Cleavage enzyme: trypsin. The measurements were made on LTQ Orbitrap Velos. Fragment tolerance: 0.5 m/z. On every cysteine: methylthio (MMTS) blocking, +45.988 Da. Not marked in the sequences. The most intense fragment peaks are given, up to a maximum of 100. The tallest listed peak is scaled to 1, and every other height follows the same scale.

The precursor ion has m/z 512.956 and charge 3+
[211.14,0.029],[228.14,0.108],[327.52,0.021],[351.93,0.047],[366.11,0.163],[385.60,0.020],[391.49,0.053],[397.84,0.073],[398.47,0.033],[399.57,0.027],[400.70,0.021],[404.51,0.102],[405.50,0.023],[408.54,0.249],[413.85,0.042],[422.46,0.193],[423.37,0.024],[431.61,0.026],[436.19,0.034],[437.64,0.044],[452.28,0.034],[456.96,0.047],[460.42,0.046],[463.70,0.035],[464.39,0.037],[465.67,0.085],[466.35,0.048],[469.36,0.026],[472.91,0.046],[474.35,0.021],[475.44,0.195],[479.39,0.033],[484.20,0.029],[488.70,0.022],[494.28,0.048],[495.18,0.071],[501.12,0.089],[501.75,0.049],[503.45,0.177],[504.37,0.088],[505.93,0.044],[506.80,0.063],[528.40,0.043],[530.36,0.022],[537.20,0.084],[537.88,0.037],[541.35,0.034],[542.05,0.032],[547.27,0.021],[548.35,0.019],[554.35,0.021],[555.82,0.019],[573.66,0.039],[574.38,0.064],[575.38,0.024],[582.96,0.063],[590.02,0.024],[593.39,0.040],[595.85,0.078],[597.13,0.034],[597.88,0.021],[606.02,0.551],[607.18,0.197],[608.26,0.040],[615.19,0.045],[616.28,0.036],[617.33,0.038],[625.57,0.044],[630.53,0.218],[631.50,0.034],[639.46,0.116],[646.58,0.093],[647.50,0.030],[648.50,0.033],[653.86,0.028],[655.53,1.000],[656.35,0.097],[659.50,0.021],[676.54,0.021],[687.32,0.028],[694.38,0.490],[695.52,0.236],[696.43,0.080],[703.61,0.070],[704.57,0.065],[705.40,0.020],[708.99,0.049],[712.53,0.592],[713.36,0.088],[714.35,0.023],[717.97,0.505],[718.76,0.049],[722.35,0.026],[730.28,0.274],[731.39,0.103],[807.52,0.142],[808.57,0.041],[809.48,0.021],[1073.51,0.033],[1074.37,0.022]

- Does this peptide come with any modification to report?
  Nope.

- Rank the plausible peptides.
  - LNVHEHISFSLLK, almost certain

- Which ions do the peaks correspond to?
  y4+ (460.42), y6+ (694.38), y7+ (807.52), y9+ (1073.51), y9++ (537.20), y10++ (606.02), y11++ (655.53), y12++ (712.53), y12+++ (475.44), b2+ (228.14), b5+ (593.39), b6+ (730.28), b6++ (366.11), b7++ (422.46), b8++ (465.67), b11++ (639.46), y11-H2O++ (646.58), b11-H2O++ (630.53), y7++ or y10+++ (404.51), y6+ 13C (695.52), b6+ 13C (731.39), y7+ 13C (808.57), y9+ 13C (1074.37)